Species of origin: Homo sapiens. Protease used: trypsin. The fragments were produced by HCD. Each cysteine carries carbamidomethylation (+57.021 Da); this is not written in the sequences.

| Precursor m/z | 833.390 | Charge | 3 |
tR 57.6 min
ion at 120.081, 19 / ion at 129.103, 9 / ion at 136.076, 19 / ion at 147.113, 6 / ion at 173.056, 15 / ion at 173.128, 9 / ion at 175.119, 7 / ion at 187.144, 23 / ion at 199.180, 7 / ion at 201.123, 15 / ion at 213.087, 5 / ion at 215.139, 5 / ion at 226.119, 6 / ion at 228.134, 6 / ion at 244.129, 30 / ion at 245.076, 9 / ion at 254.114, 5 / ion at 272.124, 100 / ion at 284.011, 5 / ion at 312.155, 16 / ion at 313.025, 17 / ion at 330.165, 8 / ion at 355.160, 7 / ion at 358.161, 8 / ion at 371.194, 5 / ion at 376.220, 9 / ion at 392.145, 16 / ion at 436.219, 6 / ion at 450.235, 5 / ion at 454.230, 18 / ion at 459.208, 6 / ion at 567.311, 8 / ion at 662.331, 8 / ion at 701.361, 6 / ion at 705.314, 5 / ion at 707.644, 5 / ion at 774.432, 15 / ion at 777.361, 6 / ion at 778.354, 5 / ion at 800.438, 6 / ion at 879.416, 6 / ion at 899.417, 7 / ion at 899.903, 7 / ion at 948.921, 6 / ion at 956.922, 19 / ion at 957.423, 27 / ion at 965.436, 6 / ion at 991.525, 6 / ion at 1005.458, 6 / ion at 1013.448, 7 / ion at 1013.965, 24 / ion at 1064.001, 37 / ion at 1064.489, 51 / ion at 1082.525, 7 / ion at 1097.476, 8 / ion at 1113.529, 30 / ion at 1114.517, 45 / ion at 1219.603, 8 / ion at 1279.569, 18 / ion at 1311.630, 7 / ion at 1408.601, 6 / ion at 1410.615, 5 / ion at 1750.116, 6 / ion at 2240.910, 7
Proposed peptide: DGVVTIDEFIESCQKDENIMR
Estimated probability: 99%
Mods: only the fixed ones
Chemical formula: C104H168N28O39S2
Calculated monoisotopic mass: 2497.1465 Da
Cleavages seen: 10 of 20
Protein: Kv channel-interacting protein 4 (KCNIP4, Q6PIL6)
Position in protein: 221-241
Species: Homo sapiens
Measured neutral mass: 2497.148 Da
Order not shown by the fragments: D1-G2, E8-I10, E11-K15, E17-M20
Fragment assignments: 272.124 = b3; 1064.489 = y17^2; 244.129 = a3; 957.423 = y15^2; 1013.965 = y16^2; 187.144 = internal TI-28; 120.081 = imm(F); 454.230 = b5-18; 392.145 = internal DEF; 312.155 = internal TID-18; 173.056 = b2; 201.123 = internal VT; 245.076 = internal DE; 173.128 = internal VT-28; 662.331 = y5; 358.161 = internal IDE; 567.311 = b6-18; 330.165 = internal TID; 175.119 = y1; 899.903 = y14^2; 777.361 = y6; 459.208 = internal TIDE; 228.134 = internal NI; 1005.458 = y16-17^2; 215.139 = internal TI; 371.194 = b4; 254.114 = b3-18; 705.314 = y11^2